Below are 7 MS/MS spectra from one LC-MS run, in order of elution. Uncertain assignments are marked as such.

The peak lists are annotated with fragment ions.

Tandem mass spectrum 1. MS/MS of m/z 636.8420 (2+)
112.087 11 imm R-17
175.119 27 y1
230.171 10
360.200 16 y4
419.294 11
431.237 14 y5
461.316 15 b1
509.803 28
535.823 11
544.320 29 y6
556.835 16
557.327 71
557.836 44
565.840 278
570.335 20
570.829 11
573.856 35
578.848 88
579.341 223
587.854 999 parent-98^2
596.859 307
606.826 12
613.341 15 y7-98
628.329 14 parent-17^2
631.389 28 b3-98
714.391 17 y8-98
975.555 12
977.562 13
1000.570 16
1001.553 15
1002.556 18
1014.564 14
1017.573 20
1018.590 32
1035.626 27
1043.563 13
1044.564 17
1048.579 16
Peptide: [+304.2071]-RTS[+79.9663]LAGAGR (good); else [+304.2071]-RT[+79.9663]SLAGAGR (speculative)
Localization is not certain.
Precursor mass error: +1.8 ppm | From protein: Myosin-binding protein C, cardiac-type (Mybpc3, O70468) | Protein positions: 271-279 | Stretches of unproven order: T2-S3, G6-G8

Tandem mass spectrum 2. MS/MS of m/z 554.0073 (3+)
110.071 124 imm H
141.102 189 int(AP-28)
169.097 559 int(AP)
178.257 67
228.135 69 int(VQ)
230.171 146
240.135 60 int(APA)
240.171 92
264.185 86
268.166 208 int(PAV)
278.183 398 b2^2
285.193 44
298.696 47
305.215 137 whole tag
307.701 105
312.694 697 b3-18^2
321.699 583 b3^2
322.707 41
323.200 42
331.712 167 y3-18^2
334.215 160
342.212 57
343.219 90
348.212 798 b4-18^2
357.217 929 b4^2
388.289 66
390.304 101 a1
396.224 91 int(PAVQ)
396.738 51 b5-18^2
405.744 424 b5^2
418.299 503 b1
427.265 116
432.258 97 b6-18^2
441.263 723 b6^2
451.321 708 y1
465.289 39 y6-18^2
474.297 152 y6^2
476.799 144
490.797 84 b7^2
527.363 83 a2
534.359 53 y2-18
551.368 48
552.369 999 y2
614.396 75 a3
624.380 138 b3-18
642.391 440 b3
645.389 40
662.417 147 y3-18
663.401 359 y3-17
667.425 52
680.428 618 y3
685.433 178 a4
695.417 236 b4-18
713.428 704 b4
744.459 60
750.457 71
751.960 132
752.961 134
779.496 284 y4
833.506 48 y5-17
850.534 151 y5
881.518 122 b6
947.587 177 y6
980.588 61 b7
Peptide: [+304.2071]-LHSAPAVQTK[+304.2071] (firm)
Precursor mass error: +2.2 ppm | From protein: Trifunctional enzyme subunit beta, mitochondrial (Hadhb, Q99JY0) | Protein positions: 33-42 | Stretches of unproven order: none

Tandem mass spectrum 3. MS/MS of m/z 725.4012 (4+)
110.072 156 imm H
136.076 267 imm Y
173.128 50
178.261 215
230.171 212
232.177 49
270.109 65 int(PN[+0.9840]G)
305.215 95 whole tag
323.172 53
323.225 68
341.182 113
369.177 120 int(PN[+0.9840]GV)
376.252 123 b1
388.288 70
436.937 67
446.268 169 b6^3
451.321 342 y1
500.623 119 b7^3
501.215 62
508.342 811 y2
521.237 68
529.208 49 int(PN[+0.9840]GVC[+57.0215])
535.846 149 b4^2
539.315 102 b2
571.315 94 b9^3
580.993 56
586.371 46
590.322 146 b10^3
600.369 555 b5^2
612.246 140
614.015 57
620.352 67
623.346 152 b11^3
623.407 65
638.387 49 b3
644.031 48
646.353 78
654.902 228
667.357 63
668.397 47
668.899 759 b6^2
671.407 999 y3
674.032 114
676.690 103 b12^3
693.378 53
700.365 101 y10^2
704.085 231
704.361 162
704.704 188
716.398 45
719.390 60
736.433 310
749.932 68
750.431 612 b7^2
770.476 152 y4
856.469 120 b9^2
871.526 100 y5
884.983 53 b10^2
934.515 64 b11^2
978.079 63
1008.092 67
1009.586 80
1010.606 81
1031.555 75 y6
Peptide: [+304.2071]-AYVK[+304.2071]EHYPN[+0.9840]GVC[+57.0215]TVYGK[+304.2071] (good)
Precursor mass error: +6.5 ppm | From protein: F-actin-capping protein subunit alpha-2 (Capza2, P47754) | Protein positions: 130-146 | Stretches of unproven order: P8-N9

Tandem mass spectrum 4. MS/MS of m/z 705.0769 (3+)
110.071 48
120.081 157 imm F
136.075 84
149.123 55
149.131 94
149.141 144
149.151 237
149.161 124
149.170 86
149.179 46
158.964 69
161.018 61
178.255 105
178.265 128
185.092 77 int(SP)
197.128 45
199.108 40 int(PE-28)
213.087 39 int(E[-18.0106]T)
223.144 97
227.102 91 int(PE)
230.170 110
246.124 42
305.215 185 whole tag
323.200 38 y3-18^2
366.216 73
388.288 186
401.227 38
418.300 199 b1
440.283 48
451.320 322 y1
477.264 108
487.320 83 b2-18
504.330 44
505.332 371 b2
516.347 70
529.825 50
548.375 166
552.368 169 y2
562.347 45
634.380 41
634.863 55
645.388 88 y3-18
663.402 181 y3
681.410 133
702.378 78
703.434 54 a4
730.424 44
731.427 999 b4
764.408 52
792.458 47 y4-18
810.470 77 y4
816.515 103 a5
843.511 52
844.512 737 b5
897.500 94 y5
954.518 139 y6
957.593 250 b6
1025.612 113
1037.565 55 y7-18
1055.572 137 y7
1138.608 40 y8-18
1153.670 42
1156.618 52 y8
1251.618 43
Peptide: [+304.2071]-LSPELLTTGSFE[-18.0106]TK[+304.2071] (fair); else [+304.2071]-LSPELLTTGS[-18.0106]FETK[+304.2071] (speculative)
Localization is not certain.
From protein: Hexokinase-2 (Hk2, O08528) | Protein positions: 324-337

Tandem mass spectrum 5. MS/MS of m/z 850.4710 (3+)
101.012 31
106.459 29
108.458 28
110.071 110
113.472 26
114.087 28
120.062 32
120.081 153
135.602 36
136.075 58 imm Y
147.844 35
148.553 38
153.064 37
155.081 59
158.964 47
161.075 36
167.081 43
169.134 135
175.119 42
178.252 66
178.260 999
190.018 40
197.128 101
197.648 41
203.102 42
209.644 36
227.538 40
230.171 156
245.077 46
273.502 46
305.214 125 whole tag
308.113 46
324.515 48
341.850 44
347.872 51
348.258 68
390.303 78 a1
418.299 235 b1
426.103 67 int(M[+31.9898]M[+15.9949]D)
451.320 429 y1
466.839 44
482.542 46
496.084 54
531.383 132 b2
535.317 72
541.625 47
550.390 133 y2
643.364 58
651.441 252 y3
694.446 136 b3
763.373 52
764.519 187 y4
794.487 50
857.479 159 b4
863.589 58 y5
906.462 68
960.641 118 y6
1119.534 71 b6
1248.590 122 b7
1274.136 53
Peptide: [+304.2071]-ILYM[+31.9898]M[+15.9949]DEINNPVLTVK[+304.2071] (good)
Precursor mass error: +5.2 ppm | Stretches of unproven order: M5-D6, I8-N10

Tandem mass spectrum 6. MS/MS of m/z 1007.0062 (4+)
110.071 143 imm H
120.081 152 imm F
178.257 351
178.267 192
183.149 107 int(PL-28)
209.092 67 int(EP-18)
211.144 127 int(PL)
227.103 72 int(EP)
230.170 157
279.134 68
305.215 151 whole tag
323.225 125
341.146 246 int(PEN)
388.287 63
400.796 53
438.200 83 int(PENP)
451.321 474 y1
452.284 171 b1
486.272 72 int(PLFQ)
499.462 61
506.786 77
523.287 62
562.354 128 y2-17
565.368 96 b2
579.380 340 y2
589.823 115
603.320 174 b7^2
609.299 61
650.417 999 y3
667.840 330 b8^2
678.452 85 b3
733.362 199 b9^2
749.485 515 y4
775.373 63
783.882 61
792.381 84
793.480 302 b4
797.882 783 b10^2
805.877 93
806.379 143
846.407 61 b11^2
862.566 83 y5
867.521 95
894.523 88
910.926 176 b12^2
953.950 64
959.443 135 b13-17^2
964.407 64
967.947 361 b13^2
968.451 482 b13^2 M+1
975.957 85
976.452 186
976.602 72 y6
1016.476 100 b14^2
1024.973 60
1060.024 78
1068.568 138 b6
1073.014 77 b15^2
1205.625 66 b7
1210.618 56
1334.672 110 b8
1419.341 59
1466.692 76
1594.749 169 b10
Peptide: [+304.2071]-FILDGW[+31.9898]HEMEPENPLFQPSPSM[+15.9949]NNLVAQK[+304.2071] (fair); else [+304.2071]-FILDGW[+31.9898]HEMEPENPLFQP[+15.9949]SPSMNNLVAQK[+304.2071] (speculative); else [+304.2071]-FILDGW[+31.9898]HEMEPENPLFQPSP[+15.9949]SMNNLVAQK[+304.2071] (speculative)
Localization is not certain.
From protein: Hydroxyacyl-coenzyme A dehydrogenase, mitochondrial (Hadh, Q61425) | Protein positions: 272-300

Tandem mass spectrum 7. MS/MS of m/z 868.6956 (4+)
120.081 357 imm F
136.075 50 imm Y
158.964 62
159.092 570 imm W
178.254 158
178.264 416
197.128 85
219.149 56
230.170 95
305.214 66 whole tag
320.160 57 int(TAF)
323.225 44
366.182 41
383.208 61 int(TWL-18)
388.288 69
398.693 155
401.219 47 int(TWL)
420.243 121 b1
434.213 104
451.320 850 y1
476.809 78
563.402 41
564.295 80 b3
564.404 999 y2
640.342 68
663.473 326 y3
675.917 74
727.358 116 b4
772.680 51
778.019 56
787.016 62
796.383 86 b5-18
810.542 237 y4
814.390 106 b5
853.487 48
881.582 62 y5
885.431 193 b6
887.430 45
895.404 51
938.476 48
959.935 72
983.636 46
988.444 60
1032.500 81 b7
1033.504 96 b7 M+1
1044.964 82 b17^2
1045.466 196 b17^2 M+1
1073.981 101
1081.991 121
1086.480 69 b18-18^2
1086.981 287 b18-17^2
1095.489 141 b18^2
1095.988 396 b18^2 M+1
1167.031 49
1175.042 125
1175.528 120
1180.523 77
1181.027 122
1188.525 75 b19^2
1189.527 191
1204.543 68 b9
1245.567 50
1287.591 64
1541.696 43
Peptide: [+304.2071]-DGSYSAFGDQNGEREGNTWLTAFVLK[+304.2071] isolated at M+1 (tentative); else [+304.2071]-DGSYSAFGDQN[+0.9840]GEREGNTWLTAFVLK[+304.2071] (speculative)

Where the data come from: Taxon: Mus musculus. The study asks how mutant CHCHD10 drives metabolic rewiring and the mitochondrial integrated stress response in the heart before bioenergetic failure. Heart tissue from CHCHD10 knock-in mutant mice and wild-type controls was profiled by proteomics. Protease: trypsin. Fragment spectra were generated by HCD and measured on Orbitrap Fusion Lumos.